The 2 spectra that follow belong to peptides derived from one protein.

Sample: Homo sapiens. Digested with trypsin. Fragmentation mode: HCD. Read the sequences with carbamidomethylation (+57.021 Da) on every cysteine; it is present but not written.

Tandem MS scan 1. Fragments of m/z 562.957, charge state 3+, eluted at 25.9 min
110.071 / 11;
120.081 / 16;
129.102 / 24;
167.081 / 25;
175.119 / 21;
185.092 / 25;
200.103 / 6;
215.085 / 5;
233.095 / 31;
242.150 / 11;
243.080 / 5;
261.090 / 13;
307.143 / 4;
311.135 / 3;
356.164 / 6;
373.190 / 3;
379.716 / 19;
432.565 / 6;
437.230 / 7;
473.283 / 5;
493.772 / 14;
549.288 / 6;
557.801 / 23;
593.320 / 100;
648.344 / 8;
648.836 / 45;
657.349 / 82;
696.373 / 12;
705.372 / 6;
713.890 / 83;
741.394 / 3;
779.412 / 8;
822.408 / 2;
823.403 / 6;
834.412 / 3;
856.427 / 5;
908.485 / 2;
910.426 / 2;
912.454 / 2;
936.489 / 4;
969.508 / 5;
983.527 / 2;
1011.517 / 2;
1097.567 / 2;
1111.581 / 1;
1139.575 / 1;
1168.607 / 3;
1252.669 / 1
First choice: EMLQAQLDREAQVR
Estimated probability: 0.99
Peak annotations: 175.119 y1 | 200.103 int(QA) | 233.095 a2 | 242.150 int(LQ) | 243.080 b2-H2O | 261.090 b2 | 356.164 b3-H2O | 373.190 int(MLQ) | 379.716 y6++ | 437.230 y7++ | 473.283 y4 | 493.772 y8++ | 549.288 y9-NH3++ | 557.801 y9++ | 593.320 y10++ | 648.344 y11-H2O++ | 648.836 y11-NH3++ | 657.349 y11++ | 705.372 y12-NH3++ | 713.890 y12++ | 741.394 y6-NH3 | 779.412 y13++ | 856.427 y7-NH3 | 969.508 y8-NH3 | 1097.567 y9-NH3 | 1168.607 y10-NH3

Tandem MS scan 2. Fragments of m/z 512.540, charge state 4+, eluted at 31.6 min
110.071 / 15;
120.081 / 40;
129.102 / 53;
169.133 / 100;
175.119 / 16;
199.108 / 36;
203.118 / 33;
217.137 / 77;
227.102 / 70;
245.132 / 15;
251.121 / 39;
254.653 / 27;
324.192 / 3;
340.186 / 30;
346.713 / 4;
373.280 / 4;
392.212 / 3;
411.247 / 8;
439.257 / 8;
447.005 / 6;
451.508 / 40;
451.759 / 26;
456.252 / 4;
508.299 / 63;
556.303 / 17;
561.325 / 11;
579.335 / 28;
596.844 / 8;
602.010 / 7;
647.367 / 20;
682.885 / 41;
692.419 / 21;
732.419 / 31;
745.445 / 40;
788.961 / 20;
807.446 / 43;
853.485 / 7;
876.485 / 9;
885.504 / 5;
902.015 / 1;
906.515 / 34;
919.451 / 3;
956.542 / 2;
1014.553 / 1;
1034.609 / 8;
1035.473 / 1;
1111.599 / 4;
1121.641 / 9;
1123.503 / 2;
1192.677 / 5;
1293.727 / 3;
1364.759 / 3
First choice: LMPEIVATASKVDIAPHVR
Estimated probability: 0.99
Peak annotations: 110.071 immonium H | 175.119 y1 | 199.108 int(PE-CO) | 217.137 a2 | 227.102 int(PE) | 245.132 b2 | 254.653 y4++ | 340.186 int(PEI) | 346.713 y6++ | 411.247 y3 | 439.257 int(PEIV) | 451.508 y17++++ | 451.759 y17++++ M+1 | 508.299 y4 | 561.325 y10++ | 579.335 y5 | 596.844 y11++ | 647.367 y12++ | 682.885 y13++ | 692.419 y6 | 732.419 y14++ | 788.961 y15++ | 807.446 y7 | 853.485 y16++ | 902.015 y17++ | 906.515 y8 | 1034.609 y9 | 1121.641 y10 | 1192.677 y11 | 1293.727 y12 | 1364.759 y13

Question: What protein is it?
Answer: Stalled ribosome sensor GCN1 (GCN1, Q92616).